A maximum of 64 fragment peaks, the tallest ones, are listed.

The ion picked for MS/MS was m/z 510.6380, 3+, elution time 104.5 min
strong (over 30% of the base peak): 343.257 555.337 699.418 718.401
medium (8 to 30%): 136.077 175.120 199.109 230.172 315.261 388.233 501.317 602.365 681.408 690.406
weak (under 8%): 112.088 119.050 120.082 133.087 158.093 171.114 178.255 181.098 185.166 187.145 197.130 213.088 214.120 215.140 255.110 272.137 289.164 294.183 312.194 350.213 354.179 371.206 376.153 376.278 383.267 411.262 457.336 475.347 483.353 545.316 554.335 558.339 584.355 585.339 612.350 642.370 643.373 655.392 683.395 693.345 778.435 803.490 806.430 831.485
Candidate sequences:
#1 (tmt)-LPDYLPTIVNR	0.99
Calculated mass: 1528.8816 Da; Error: +6.9 ppm; Backbone bonds with an ion: 9 of 10; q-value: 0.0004; Protein: Uncharacterized protein (Dhaf_1524, B8FP51); Protein positions: 78-88; Organism: Desulfitobacterium hafniense; Measured neutral mass: 1528.892 Da; Residues whose order the peaks leave open: P2-D3
Labelled peaks: 555.337 = b3 | 699.418 = y6 | 718.401 = b4 | 343.257 = b1 | 602.365 = y5 | 136.077 = imm. Y | 230.172 = intact tag | 501.317 = y4 | 175.120 = y1 | 690.406 = a4 | 315.261 = a1 | 681.408 = y6-H2O | 388.233 = y3 | 199.109 = int. PT | 272.137 = y2-NH3 | 171.114 = int. PT-CO | 831.485 = b5 | 181.098 = int. PT-H2O | 350.213 = y6^2 | 312.194 = int. LPT | 294.183 = int. LPT-H2O | 803.490 = a5 | 213.088 = int. PD | 371.206 = y3-NH3 | 289.164 = y2 | 215.140 = int. TI | 158.093 = y1-NH3 | 187.145 = int. TI-CO | 411.262 = int. PTIV | 376.153 = int. PDY | 584.355 = y5-H2O | 214.120 = int. VN | 197.130 = int. TI-H2O | 112.088 = imm. R-NH3 | 585.339 = y5-NH3

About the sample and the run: Organism: Desulfitobacterium hafniense DCB-2. Sample details: strain: DCB-2; material: cells; extract: OFF-Gel peptide fraction; fraction: 07. The digest was prepared with trypsin. The spectra come from Orbitrap Fusion Lumos, and fragmentation was by HCD.